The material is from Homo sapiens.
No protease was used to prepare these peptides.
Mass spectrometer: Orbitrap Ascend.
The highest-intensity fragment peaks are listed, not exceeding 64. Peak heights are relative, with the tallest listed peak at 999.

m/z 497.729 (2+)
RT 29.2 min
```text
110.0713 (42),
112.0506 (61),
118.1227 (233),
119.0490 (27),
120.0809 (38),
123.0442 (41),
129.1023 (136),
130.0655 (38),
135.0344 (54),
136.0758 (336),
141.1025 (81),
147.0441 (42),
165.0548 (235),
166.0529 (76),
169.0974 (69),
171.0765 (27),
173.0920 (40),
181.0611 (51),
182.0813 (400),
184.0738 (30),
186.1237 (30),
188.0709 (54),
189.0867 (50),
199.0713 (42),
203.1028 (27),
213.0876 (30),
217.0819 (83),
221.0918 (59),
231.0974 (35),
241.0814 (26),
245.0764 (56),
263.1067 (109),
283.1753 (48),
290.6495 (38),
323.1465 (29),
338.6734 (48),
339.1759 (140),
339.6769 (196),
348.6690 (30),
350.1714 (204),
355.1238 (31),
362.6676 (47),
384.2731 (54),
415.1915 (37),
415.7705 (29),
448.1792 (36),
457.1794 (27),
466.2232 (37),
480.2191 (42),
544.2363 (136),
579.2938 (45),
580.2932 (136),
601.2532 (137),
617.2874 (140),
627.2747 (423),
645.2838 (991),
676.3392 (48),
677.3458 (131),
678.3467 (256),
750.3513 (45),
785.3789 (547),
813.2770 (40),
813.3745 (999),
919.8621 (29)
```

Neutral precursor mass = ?
M = (m/z − 1.00728) × 2 = 993.443 Da.

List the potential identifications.
- REEETPAY (95%)

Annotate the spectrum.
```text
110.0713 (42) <unassigned>,
112.0506 (61) <unassigned>,
118.1227 (233) <unassigned>,
119.0490 (27) <unassigned>,
120.0809 (38) <unassigned>,
123.0442 (41) <unassigned>,
129.1023 (136) <unassigned>,
130.0655 (38) <unassigned>,
135.0344 (54) <unassigned>,
136.0758 (336) <imm Y>,
141.1025 (81) <internal-PA-CO>,
147.0441 (42) <unassigned>,
165.0548 (235) <unassigned>,
166.0529 (76) <unassigned>,
169.0974 (69) <internal-PA>,
171.0765 (27) <unassigned>,
173.0920 (40) <unassigned>,
181.0611 (51) <unassigned>,
182.0813 (400) <y1>,
184.0738 (30) <unassigned>,
186.1237 (30) <unassigned>,
188.0709 (54) <unassigned>,
189.0867 (50) <unassigned>,
199.0713 (42) <unassigned>,
203.1028 (27) <internal-ET-CO>,
213.0876 (30) <internal-ET-H2O>,
217.0819 (83) <unassigned>,
221.0918 (59) <unassigned>,
231.0974 (35) <internal-ET>,
241.0814 (26) <unassigned>,
245.0764 (56) <unassigned>,
263.1067 (109) <unassigned>,
283.1753 (48) <unassigned>,
290.6495 (38) <unassigned>,
323.1465 (29) <b5++>,
338.6734 (48) <unassigned>,
339.1759 (140) <unassigned>,
339.6769 (196) <unassigned>,
348.6690 (30) <unassigned>,
350.1714 (204) <y3>,
355.1238 (31) <unassigned>,
362.6676 (47) <b6-H2O++>,
384.2731 (54) <unassigned>,
415.1915 (37) <b3>,
415.7705 (29) <unassigned>,
448.1792 (36) <unassigned>,
457.1794 (27) <unassigned>,
466.2232 (37) <unassigned>,
480.2191 (42) <unassigned>,
544.2363 (136) <b4>,
579.2938 (45) <unassigned>,
580.2932 (136) <unassigned>,
601.2532 (137) <unassigned>,
617.2874 (140) <a5>,
627.2747 (423) <b5-H2O>,
645.2838 (991) <b5>,
676.3392 (48) <unassigned>,
677.3458 (131) <unassigned>,
678.3467 (256) <unassigned>,
750.3513 (45) <unassigned>,
785.3789 (547) <a7>,
813.2770 (40) <unassigned>,
813.3745 (999) <b7>,
919.8621 (29) <unassigned>
```